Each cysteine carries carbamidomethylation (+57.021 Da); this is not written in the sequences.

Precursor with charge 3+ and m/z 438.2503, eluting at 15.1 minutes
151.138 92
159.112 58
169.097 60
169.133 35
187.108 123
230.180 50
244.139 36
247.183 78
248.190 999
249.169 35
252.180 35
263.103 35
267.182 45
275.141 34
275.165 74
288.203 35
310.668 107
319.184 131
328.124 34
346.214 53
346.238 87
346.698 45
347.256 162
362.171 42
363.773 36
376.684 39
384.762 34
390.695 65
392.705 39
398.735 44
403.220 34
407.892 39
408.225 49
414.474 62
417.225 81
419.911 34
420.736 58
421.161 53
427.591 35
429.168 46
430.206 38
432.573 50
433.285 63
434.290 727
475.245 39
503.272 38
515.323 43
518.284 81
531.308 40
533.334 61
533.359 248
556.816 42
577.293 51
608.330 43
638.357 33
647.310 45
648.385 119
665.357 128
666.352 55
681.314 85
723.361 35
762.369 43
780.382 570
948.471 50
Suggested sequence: unassigned

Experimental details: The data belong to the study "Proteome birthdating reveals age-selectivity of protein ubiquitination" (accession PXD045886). The sample under study is from Homo sapiens. Experimental condition: treatment: vehicle (DMSO). Digest: trypsin. Run on Orbitrap Fusion Lumos, fragmented with HCD.